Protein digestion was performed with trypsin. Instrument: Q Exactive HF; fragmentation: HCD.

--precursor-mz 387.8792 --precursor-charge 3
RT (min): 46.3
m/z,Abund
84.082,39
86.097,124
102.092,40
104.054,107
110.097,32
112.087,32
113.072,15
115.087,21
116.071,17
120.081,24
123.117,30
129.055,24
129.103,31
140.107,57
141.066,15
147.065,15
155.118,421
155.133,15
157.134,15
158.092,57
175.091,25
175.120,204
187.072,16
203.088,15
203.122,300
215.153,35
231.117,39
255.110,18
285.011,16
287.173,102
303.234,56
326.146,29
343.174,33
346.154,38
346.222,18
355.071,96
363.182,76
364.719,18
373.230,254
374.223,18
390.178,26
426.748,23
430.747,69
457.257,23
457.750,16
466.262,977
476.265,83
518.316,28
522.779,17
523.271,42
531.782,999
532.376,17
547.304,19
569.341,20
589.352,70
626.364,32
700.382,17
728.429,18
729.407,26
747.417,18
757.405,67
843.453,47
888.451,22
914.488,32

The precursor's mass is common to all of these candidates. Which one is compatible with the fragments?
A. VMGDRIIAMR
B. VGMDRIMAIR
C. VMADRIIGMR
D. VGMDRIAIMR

Option C.

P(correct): 0.99
Ion assignments:
ion	m/z
y1	175.120
y3	363.182
y4	476.265
y5	589.352
y6 2+	373.230
y7 2+	430.747
y8 2+	466.262
y9 2+	531.782
b2	231.117
y1-NH3	158.092
y3-NH3	346.154
y6-NH3	728.429
y6-NH3 2+	364.719
y7-NH3	843.453
y8-NH3	914.488
y8-H2O 2+	457.257
y8-NH3 2+	457.750
y9-H2O 2+	522.779
y9-NH3 2+	523.271
a2	203.122
int MA-CO	175.091
int AD	187.072
int MA	203.088
int ADR	343.174
Imm-L/I	86.097
Imm-M	104.054
Imm-R-NH3	112.087